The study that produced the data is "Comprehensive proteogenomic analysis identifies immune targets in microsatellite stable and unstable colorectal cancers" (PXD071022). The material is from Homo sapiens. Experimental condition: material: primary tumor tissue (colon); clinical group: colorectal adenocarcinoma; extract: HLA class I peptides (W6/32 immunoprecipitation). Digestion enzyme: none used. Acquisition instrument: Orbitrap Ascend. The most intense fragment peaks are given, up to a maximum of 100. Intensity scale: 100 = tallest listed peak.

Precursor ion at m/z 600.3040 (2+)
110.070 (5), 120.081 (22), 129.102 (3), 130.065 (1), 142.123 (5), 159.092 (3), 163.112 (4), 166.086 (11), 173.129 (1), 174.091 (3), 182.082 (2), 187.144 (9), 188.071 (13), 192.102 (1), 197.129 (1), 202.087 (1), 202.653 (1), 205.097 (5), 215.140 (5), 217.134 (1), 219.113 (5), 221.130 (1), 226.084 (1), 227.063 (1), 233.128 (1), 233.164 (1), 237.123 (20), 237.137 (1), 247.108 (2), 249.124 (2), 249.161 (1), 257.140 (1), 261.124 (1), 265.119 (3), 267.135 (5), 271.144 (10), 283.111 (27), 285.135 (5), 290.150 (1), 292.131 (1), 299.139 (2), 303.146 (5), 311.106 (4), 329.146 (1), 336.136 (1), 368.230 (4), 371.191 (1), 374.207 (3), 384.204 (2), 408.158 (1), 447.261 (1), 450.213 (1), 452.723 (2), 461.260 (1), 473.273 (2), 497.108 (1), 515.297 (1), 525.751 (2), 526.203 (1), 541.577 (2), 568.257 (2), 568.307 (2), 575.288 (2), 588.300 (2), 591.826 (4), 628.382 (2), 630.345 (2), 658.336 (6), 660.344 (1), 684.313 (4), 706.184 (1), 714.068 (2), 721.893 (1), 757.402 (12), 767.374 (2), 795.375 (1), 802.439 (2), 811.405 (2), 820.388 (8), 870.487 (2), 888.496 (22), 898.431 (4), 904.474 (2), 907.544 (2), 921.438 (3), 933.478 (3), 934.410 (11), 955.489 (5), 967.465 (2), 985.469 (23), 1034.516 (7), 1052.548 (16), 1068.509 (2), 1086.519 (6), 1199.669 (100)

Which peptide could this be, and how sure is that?
#1 ITSSAKVDMTF: confident

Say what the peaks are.
985.469 is y9 | 120.081 is immonium F | 166.086 is y1 | 187.144 is a2 | 1034.516 is b10 | 1086.519 is y10 | 215.140 is b2 | 267.135 is y2 | 898.431 is y8 | 933.478 is b9 | 374.207 is int(SSAK) | 249.124 is y2-H2O | 967.465 is y9-H2O | 811.405 is y7 | 1068.509 is y10-H2O | 802.439 is b8 | 197.129 is b2-H2O | 371.191 is b4-H2O

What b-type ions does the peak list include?
b2, b8, b9 and b10.

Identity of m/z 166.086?
m/z 166.086 represents y1, namely the last residue (F), charge 1+.

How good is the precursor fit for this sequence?
Calculated m/z: 600.3025; error: +2.6 ppm.

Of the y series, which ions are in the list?
y1, y2, y7, y8, y9 and y10.